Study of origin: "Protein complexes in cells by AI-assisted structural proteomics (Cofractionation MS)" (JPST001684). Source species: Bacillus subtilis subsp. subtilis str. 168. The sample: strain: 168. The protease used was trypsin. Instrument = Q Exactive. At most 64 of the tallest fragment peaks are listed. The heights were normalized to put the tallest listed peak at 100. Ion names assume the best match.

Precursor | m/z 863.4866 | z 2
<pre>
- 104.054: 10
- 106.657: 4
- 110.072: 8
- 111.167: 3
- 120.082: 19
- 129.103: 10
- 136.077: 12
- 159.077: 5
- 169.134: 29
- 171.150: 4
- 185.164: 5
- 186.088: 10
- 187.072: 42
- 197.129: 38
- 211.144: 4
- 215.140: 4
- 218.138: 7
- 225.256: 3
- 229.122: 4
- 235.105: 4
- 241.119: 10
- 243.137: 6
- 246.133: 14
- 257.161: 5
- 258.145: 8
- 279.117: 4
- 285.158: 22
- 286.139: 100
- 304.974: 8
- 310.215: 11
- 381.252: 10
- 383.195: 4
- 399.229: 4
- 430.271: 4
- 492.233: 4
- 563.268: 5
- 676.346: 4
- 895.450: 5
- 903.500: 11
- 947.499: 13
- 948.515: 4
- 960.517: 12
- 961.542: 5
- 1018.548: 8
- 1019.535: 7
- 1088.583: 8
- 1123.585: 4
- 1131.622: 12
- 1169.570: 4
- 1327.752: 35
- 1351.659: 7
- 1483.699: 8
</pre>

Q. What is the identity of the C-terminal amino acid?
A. K (lysine).

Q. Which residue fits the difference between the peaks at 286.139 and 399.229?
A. The distance between the peaks is 113.090, which fits the residue mass of leucine or isoleucine (L/I), 113.084.

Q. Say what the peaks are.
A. 129.103 y1-H2O, 159.077 a2, 169.134 int PV-CO, 187.072 b2, 197.129 int PV, 211.144 int LP, 258.145 a3, 286.139 b3, 310.215 int VLP, 381.252 int AVLP, 399.229 b4, 492.233 y4, 563.268 y5, 676.346 y6, 947.499 y9, 1018.548 y10, 1131.622 y11, 1327.752 y13

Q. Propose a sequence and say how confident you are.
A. N[+0.9840]AVLPVIAASLLASEEK, 95%

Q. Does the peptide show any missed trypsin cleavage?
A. Zero.